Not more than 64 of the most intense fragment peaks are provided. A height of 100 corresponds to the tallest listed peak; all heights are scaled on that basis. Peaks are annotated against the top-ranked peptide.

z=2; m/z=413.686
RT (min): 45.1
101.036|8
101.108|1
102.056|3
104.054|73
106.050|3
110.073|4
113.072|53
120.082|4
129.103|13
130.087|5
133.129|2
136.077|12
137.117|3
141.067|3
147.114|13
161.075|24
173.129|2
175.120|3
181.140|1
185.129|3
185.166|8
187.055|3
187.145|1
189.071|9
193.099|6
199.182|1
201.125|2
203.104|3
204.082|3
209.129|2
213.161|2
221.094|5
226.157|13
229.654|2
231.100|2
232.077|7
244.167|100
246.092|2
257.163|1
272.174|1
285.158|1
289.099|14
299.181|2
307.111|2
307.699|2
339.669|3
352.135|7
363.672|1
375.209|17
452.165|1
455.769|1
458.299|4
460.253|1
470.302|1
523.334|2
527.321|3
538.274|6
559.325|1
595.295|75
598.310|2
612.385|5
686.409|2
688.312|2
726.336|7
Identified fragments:
* 147.11 = y1+ +K
* 244.17 = y2+ +P
* 375.21 = y3+ +M
* 538.27 = y4+ +Y
* 595.30 = y5+ +G
* 726.34 = y6+ +M
* 363.67 = y6++
* 101.04 = b1+ +[Carbamyl]-G
* 232.08 = b2+ +M
* 289.10 = b3+ +G
* 452.17 = b4+ +Y
* 129.10 = y1-H2O+
* 130.09 = y1-NH3+
* 226.16 = y2-H2O+
* 204.08 = a2+
* 161.08 = MG-CO internal
* 189.07 = MG internal
* 193.10 = GY-CO internal
* 221.09 = GY internal
* 352.14 = MGY internal
* 101.11 = imm(K)
* 104.05 = imm(M)
* 136.08 = imm(Y)
Shortlist:
1. [Carbamyl]-GMGYMPK, 99%
Modified residues: carbamylation on the N-terminus
Monoisotopic mass: 825.3513 Da
Explained intensity: 74%
Cleavages seen: 6 of 6
Measured neutral mass: 825.357 Da

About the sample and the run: Organism: Homo sapiens. Sample conditions: extract: whole proteome; method: triplex SILAC (light/medium/heavy), basic reversed-phase fractionation, Q Exactive; silac mix: light DMSO, medium lenalidomide 1 uM, heavy lenalidomide 10 uM; fraction: 19. Digestion protease: trypsin. Fragmented by HCD.